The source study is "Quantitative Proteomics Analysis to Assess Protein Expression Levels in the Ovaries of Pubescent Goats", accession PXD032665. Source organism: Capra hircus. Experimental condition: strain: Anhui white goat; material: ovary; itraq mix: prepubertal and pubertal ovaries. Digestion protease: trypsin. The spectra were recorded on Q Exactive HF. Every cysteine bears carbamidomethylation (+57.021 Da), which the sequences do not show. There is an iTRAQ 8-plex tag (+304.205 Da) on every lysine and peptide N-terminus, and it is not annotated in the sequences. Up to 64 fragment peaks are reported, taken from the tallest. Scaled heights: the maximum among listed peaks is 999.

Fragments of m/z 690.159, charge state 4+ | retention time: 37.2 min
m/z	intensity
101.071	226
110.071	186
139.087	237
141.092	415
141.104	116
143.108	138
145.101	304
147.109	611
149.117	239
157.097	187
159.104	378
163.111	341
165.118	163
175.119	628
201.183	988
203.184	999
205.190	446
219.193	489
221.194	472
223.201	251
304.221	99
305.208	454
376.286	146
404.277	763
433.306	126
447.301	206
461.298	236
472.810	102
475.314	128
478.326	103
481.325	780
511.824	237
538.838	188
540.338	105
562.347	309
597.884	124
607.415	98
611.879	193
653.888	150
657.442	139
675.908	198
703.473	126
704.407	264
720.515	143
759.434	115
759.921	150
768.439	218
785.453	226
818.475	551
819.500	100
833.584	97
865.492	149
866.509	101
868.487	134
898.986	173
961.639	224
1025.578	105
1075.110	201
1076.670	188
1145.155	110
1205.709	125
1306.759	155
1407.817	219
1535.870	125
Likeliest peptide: VGKETVQTTEDQILKR
Chance of being right: 0.99
Modifications: only the fixed ones
Chemical formula: C99[13C]21H209N32[15N]3O37
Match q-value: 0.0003
Measured neutral mass: 2756.607 Da
Fragment annotation: immonium Q = 101.07; y1 = 175.12; a1 = 376.29; b1 = 404.28; a2 = 433.31; b3(2+) = 447.30; b2 = 461.30; y5-NH3(2+) = 472.81; y5(2+) = 481.33; b4(2+) = 511.82; y6(2+) = 538.84; b5(2+) = 562.35; y2 = 607.42; b6(2+) = 611.88; y8(2+) = 653.89; b7(2+) = 675.91; y3-NH3 = 703.47; y9(2+) = 704.41; y3 = 720.52; y10-H2O(2+) = 759.43; y10-NH3(2+) = 759.92; y10(2+) = 768.44; y15(3+) = 785.45; y4 = 833.58; y12(2+) = 868.49; b11(2+) = 898.99; y5 = 961.64; y6 = 1076.67; y7 = 1205.71; y8 = 1306.76; y9 = 1407.82; y10 = 1535.87